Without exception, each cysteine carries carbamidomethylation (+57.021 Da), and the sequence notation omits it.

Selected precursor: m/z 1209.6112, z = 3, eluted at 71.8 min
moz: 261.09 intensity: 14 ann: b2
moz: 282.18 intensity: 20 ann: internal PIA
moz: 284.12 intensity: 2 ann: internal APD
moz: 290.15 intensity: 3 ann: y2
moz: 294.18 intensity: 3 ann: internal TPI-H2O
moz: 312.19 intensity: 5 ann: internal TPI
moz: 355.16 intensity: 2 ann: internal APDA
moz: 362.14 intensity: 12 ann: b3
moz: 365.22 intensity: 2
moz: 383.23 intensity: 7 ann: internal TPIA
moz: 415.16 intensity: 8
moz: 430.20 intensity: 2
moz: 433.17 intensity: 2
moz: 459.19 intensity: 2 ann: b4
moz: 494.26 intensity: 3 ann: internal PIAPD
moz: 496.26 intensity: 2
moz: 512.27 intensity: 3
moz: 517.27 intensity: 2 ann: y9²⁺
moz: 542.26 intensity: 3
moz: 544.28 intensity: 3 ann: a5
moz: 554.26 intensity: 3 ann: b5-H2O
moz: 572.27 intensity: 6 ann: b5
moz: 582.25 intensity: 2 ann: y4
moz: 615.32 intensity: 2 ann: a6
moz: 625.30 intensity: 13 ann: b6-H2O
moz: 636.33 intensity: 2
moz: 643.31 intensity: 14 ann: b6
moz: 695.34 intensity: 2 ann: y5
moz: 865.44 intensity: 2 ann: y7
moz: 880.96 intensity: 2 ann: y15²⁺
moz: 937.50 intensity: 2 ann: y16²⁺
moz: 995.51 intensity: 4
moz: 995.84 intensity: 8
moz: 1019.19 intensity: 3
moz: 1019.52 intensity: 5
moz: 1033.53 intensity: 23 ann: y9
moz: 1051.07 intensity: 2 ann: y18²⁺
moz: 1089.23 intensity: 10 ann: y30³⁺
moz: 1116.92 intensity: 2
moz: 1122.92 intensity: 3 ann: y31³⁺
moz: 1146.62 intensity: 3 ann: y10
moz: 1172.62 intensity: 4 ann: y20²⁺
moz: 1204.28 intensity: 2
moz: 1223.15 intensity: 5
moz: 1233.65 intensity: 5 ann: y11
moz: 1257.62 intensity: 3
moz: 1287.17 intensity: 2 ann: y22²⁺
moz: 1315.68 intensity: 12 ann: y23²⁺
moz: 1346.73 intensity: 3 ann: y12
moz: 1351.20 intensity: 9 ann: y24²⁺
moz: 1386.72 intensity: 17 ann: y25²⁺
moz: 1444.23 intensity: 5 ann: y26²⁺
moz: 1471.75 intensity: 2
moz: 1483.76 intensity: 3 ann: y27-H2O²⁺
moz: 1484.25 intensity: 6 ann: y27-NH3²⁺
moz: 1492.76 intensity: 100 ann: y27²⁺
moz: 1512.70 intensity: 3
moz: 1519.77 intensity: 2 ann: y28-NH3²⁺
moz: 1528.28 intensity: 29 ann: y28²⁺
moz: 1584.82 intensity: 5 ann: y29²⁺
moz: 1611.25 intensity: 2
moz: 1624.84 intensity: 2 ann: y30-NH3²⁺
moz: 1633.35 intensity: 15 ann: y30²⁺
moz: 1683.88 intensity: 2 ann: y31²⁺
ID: METPIAPDAAGQTGWNLLREELSLPAAVLYEDR
Confidence in the match: 99%
Formula: C160H252N42O52S; Monoisotopic mass: 3625.8086 Da; Bonds covered: 22 of 32; Protein match: Amino acid aldolase or racemase (H16_B1211, Q0K1X3); Protein's organism: Cupriavidus necator; Neutral mass: 3625.812 Da; Residues the ladder does not order: M1-E2, Q12-T13, G14-W15, N16-L17, R19-E21, P25-A26, A27-V28, Y30-E31, D32-R33

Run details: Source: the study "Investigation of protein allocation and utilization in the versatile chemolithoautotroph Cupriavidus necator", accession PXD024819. The sample under study is from Cupriavidus necator H16. Recorded for this sample: strain: H16 (DSM 428); genome: GCA_000009285.2; material: whole cells; setting: chemostat steady state; medium: minimal medium, ammonium limitation (fructose carbon source); dilution rate: 0.25 per hour. The protein sample was treated with trypsin for digestion. Mass spectrometer: Q Exactive HF. Fragmentation method: HCD.